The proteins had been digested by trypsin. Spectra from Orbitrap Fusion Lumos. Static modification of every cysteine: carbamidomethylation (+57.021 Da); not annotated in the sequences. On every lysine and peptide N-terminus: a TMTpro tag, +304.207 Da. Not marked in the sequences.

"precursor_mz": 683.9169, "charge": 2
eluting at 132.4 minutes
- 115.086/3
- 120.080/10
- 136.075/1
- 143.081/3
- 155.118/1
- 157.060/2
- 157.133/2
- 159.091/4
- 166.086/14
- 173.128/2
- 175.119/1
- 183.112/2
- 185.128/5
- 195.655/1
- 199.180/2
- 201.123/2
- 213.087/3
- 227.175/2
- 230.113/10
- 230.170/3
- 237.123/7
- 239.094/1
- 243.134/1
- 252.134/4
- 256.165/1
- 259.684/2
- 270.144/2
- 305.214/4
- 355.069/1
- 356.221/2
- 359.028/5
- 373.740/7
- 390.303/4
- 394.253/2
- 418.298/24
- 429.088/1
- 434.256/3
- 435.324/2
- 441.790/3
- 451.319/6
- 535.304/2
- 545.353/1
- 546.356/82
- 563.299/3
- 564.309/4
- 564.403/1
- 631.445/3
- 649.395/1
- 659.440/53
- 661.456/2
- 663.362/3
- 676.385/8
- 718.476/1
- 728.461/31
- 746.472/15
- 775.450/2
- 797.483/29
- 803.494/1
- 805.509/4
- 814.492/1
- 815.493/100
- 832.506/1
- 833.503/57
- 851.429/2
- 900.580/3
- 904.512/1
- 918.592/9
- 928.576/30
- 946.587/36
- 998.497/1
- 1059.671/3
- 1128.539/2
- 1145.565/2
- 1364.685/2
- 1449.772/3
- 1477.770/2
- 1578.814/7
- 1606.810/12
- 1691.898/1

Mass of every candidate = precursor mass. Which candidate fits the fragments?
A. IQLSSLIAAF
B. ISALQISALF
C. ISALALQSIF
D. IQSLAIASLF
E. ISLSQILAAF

The answer is A, IQLSSLIAAF. Tally of matched b and y ions: 9 for A, 2 for B, 2 for C, 4 for D and 6 for E.

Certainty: 99%
Ion assignments: 166.086 is y1 +F | 237.123 is y2 +A | 418.298 is b1 +I | 546.356 is b2 +Q | 659.440 is b3 +L | 746.472 is b4 +S | 833.503 is b5 +S | 946.587 is b6 +L | 1059.671 is b7 +I | 728.461 is b4-H2O | 815.493 is b5-H2O | 928.576 is b6-H2O | 390.303 is a1 | 631.445 is a3 | 718.476 is a4 | 805.509 is a5 | 918.592 is a6 | 115.086 is int AA-CO | 143.081 is int AA | 157.133 is int IA-CO | 173.128 is int LS-CO | 183.112 is int LS-H2O | 185.128 is int IA | 199.180 is int LI-CO | 201.123 is int LS | 227.175 is int LI | 256.165 is int IAA | 120.080 is F immonium | 305.214 is whole tag